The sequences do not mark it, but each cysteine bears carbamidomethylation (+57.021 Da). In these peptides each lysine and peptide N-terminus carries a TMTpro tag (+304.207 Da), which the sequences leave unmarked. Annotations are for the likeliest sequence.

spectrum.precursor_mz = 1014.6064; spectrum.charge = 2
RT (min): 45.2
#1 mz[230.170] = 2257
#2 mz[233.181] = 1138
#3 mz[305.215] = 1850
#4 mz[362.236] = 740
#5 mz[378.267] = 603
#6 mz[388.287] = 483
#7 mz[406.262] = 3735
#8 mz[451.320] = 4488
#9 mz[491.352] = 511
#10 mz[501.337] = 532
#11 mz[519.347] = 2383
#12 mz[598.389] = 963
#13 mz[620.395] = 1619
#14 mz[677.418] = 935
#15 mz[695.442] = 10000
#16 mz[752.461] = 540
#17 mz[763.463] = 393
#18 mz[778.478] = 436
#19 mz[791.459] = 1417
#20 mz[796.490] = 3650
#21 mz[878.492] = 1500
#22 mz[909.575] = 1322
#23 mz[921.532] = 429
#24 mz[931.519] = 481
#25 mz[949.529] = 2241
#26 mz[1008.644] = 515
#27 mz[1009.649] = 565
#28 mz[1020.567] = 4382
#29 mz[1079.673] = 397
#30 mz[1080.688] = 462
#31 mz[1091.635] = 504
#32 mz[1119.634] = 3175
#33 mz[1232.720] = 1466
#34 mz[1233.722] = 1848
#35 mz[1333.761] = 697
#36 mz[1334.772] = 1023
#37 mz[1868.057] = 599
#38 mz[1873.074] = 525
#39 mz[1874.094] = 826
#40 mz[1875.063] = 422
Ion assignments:
ion	m/z
y1	451.320
y2	598.389
y3	695.442
y4	796.490
y5	909.575
y6	1008.644
y7	1079.673
b1	406.262
b2	519.347
b3	620.395
b4	677.418
b5	791.459
b6	878.492
b7	949.529
b8	1020.567
b9	1119.634
b10	1232.720
b11	1333.761
y4-18	778.478
y10-17	1334.772
b2-18	501.337
b7-18	931.519
a1	378.267
a2	491.352
a5	763.463
a7	921.532
a9	1091.635
whole tag	305.215
y6+i	1009.649
b10+i	1233.722
Matches: {"TITGNSAAVITPFK": 0.99}
Elemental formula: C80[13C]14H156N18[15N]4O26
Matched intensity: 87%
Bonds covered: 13 of 13
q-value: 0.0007
Taxon: Homo sapiens
Measured neutral mass: 2027.198 Da

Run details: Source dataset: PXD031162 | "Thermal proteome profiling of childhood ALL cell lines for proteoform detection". Taxon: Homo sapiens. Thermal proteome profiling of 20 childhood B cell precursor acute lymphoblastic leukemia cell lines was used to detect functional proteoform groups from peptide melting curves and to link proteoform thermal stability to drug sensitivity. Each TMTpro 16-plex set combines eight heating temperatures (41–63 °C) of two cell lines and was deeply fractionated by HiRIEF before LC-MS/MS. Recorded for this sample: material: cells; health: childhood B cell precursor acute lymphoblastic leukemia; extract: soluble protein after heat treatment; fraction: 56. The protease here was trypsin. Acquisition: HCD on Q Exactive HF.